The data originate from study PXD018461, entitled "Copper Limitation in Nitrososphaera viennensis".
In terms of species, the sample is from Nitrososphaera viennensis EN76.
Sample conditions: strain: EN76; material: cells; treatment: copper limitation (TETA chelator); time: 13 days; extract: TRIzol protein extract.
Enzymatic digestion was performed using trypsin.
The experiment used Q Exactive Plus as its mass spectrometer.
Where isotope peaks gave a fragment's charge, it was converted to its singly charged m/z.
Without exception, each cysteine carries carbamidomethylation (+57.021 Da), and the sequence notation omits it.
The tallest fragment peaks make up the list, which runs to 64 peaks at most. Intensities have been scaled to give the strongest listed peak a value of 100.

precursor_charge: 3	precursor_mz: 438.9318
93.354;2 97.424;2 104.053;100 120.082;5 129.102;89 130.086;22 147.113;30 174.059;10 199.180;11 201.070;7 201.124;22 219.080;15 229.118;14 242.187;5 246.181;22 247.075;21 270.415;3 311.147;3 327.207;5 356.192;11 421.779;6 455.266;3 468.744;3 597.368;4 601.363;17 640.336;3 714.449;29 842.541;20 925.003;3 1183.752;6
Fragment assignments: 147.11 [y1 +K], 246.18 [y2 +V], 601.36 [y6], 714.45 [y7 +I], 842.54 [y8 +K], 421.78 [y8^2], 1183.75 [y11 +DLL], 247.08 [b2 +MD], 129.10 [y1-H2O], 130.09 [y1-NH3], 219.08 [a2], 201.12 [int. DL-CO], 229.12 [int. DL], 242.19 [int. LK], 356.19 [int. INAG], 104.05 [imm M]
Likeliest peptide: MDLLKINAGIVK
How sure: near certain, 99%
Other contenders: n/a
Modifications: none; Molecular formula: C59H107N15O16S; Error: -0.4 ppm; Matched intensity: 87%; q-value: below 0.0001; From protein: Malate dehydrogenase (mdh, A0A060HG74); Residues: 87-98; Organism: Nitrososphaera viennensis; Neutral mass: 1313.774 Da; Order not shown by the fragments: N7-I10